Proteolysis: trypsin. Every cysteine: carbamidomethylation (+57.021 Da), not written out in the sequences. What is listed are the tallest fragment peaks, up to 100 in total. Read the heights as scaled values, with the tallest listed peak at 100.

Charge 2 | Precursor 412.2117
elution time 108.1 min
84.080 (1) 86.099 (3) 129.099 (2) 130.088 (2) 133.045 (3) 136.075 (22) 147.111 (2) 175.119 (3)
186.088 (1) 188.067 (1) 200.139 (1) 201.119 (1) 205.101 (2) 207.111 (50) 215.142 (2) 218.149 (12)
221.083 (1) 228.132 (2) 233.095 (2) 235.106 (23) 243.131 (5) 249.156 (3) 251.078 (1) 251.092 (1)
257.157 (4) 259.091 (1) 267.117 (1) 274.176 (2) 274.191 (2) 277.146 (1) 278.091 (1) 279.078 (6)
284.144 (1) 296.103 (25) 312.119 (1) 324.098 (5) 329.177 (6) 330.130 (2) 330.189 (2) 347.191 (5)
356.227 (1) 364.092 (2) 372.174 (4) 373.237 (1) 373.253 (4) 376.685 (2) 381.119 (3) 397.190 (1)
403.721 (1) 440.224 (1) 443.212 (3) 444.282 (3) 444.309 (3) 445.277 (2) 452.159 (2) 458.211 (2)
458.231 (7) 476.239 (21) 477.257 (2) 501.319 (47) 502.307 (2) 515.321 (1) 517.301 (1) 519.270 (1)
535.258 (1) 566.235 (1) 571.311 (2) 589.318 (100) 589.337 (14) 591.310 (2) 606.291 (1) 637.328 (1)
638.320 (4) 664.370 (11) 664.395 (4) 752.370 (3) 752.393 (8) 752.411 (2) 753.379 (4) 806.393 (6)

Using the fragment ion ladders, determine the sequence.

The precursor sits at m/z 412.2117 with charge 2+, so the neutral mass is 822.409 Da.

y series read C-terminus first; origin at water plus a proton (19.018):
y1 147.111: +128.093 = K
y2 218.149: +71.038 = A
y3 347.191: +129.042 = E
y4 476.239: +129.048 = E
y5 589.318: +113.079 = L/I
y6 752.393: +163.075 = Y
The gap from the last y ion to the whole peptide (MH+) is 71.02, which corresponds to A

The peptide in the match is AYLEEAK, at 822.412 Da by calculation. These steps cannot tell L from I.

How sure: near certain, 99%
What each peak is: 84.080 imm. K-NH3; 86.099 imm. L/I; 130.088 y1-NH3; 136.075 imm. Y; 147.111 y1; 200.139 y2-H2O; 201.119 y2-NH3; 207.111 a2; 218.149 y2; 235.106 b2; 243.131 internal LE; 259.091 internal EE; 312.119 internal EEA-H2O; 329.177 y3-H2O; 330.130 internal EEA; 347.191 y3; 372.174 internal LEE; 443.212 internal LEEA; 458.231 y4-H2O; 476.239 y4; 571.311 y5-H2O; 589.318 y5; 752.393 y6